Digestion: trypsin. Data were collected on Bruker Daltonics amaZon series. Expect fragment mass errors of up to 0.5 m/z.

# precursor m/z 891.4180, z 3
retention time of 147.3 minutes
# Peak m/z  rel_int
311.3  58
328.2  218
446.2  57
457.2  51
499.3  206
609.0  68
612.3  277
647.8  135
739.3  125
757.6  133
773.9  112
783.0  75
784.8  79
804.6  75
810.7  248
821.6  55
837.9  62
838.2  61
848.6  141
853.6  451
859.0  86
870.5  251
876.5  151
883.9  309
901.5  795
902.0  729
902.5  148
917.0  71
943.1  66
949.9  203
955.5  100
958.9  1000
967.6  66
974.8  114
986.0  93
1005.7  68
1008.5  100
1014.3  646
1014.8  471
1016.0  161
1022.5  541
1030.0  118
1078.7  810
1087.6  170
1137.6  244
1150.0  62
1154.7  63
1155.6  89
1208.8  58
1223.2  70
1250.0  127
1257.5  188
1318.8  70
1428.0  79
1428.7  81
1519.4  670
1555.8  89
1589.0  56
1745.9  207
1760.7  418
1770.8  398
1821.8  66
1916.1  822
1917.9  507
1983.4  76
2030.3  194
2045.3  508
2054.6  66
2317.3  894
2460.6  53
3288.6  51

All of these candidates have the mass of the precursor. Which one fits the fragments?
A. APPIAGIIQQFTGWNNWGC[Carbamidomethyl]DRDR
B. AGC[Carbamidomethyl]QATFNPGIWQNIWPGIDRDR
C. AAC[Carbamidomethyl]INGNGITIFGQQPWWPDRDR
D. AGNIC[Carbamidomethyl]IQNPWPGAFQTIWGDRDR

Candidate D: AGNIC[Carbamidomethyl]IQNPWPGAFQTIWGDRDR.

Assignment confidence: 99%
Fragment annotation: y3 +RDR = 446.2, y6 +WGD = 804.6, y10++ = 647.8, y15++ = 901.5, y16 +N = 1916.1, y16++ = 958.9, y17++ +Q = 1022.5, y18++ +I = 1078.7, y19 +C[Carbamidomethyl] = 2317.3, y20+++ +I = 810.7, b7 = 757.6, b10 +NPW = 1154.7, b22++ = 1250.0, y19-H2O++ = 1150.0, b5-NH3 = 499.3, b6-NH3 = 612.3, b7-H2O = 739.3, b10-NH3 = 1137.6, a4 = 328.2, y16-NH3++ or y16-H2O++ = 949.9